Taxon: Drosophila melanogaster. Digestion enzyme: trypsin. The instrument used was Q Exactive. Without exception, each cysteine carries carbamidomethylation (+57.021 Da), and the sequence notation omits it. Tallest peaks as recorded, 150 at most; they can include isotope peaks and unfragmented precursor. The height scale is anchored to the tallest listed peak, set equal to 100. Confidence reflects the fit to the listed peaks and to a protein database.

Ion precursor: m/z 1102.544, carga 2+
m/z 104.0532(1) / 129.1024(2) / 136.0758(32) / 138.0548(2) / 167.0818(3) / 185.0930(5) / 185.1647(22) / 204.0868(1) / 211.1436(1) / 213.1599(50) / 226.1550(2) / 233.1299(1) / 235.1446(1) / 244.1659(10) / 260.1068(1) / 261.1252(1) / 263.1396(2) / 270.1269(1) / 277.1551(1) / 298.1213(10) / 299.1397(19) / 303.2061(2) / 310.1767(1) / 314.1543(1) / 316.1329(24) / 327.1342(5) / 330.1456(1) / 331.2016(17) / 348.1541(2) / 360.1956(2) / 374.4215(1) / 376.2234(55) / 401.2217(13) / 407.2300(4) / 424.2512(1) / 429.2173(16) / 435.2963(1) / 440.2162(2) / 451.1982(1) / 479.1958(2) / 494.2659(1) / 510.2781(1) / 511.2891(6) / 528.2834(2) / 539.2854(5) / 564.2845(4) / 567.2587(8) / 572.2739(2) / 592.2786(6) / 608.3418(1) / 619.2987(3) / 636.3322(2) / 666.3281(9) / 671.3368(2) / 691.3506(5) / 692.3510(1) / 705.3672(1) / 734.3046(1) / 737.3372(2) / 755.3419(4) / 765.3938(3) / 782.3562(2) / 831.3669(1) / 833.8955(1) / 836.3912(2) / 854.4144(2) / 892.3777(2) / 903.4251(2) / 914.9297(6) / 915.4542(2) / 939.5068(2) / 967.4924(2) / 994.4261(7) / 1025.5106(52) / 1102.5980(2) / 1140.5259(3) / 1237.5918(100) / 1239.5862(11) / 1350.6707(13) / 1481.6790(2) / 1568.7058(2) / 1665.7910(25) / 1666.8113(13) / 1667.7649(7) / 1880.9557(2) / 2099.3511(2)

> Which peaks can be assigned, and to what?
1237.5918: y10, 376.2234: b3, 1025.5106: y8, 213.1599: b2, 136.0758: imm(Y), 1665.7910: y14, 316.1329: internal PSM, 185.1647: a2, 299.1397: internal YY-CO, 429.2173: internal PSMI, 1350.6707: y11, 298.1213: internal PSM-H2O, 244.1659: y2, 666.3281: y5, 567.2587: y4, 914.9297: y15 2+, 511.2891: a4, 539.2854: b4, 185.0930: internal PS, 327.1342: internal YY, 407.2300: y3, 167.0818: internal PS-H2O, 619.2987: y10 2+, 1140.5259: y9, 765.3938: y6, 967.4924: b8, 479.1958: internal YPSM, 854.4144: b7, 440.2162: internal IYY, 671.3368: internal PDPYVV, 263.1396: internal YV, 348.1541: internal YPS, 572.2739: internal PDPYV, 782.3562: internal PYVVCY, 129.1024: y1-H2O, 226.1550: y2-H2O, 836.3912: b7-H2O, 636.3322: b5, 608.3418: a5, 260.1068: internal VC, 705.3672: b6-H2O, 261.1252: internal YP, 277.1551: internal IY, 233.1299: internal YP-CO, 211.1436: internal IP, 235.1446: internal YV-CO, 330.1456: internal YPS-H2O, 104.0532: imm(M)

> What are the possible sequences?
VIYYPSMIPDPYVVCYPK
Est. probability: 99%

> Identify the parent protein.
Sperm protein (Mst98Ca, Q24403), residues 110 to 127 (other genes whose proteins hold it: 1).

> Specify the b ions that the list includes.
b2, b3, b4, b5, b7 and b8.

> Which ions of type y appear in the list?
y2, y3, y4, y5, y6, y8, y9, y10, y11, y14 and y15.